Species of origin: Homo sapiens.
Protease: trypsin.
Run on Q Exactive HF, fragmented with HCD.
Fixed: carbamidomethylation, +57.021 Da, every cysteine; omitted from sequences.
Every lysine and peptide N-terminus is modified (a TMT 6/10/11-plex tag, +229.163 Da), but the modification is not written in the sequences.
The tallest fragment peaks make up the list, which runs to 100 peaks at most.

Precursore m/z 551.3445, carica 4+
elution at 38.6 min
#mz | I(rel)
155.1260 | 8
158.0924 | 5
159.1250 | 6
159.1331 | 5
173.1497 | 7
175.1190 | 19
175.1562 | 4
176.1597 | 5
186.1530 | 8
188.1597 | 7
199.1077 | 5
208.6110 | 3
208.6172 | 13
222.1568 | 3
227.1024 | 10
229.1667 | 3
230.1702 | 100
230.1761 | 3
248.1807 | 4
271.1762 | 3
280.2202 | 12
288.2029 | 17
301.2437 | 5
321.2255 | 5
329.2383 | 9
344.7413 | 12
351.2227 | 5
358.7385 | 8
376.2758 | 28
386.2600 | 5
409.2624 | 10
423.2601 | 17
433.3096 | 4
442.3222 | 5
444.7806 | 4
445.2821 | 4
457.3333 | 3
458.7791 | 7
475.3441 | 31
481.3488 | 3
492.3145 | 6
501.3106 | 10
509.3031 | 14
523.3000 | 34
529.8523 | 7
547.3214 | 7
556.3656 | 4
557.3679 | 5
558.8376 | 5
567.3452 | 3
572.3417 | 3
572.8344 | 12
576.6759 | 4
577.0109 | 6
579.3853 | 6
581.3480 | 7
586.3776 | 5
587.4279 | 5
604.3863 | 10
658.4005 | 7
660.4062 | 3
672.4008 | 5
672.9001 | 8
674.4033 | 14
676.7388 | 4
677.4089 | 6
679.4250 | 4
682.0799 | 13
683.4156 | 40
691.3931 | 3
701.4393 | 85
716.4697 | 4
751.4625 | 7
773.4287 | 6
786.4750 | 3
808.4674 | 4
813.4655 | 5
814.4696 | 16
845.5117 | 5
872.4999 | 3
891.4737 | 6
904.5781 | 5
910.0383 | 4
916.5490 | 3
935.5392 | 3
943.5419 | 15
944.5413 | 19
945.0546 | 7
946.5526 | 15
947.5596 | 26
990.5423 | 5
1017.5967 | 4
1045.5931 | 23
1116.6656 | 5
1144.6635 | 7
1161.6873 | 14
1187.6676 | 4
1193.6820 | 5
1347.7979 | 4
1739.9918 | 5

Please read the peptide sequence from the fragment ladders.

Precursor neutral mass is 2201.349 Da (m/z 551.3445, charge state 4+).

The y ladder begins at 19.018 (water plus a proton) and is read from the C-terminus:
y1 376.2758: +357.2580 = K(+229.16)
y2 475.3441: +99.0683 = V
y3 604.3863: +129.0422 = E
y4 701.4393: +97.0530 = P
Subtract the last y ion from the whole peptide (MH+): 1500.92 = a stretch that the mass alone does not identify

b ions read from the N-terminal end; the starting point is a proton (1.007):
b1 587.4279: +586.4206 = K(+229.16) with the terminal +229.16
b2 716.4697: +129.0418 = E
b3 845.5117: +129.0420 = E
b4 916.5490: +71.0373 = A
b5 1045.5931: +129.0441 = E
b6 1144.6635: +99.0704 = V

Joining the ladders at b 1144.6635 and y 701.4393: 357.26 = K(+229.16)

The matching sequence is KEEAEVKPEVK, which has a calculated mass of 2201.344 Da.

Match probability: 99%
Peak annotations: 376.2758 = y1+ +K, 475.3441 = y2+ +V, 604.3863 = y3+ +E, 701.4393 = y4+ +P, 351.2227 = y4++, 529.8523 = y5++ +K, 579.3853 = y6++ +V, 679.4250 = y8++ +AE, 808.4674 = y10++ +EE, 587.4279 = b1+ +K, 716.4697 = b2+ +E, 358.7385 = b2++, 845.5117 = b3+ +E, 423.2601 = b3++, 916.5490 = b4+ +A, 458.7791 = b4++, 1045.5931 = b5+ +E, 523.3000 = b5++, 1144.6635 = b6+ +V, 572.8344 = b6++, 751.4625 = b7++ +K, 501.3106 = b7+++, 576.6759 = b9+++ +PE, 457.3333 = y2-H2O+, 586.3776 = y3-H2O+, 1017.5967 = a5+, 1116.6656 = a6+, 230.1702 = tag ion, 577.0109 = b9+++ iso1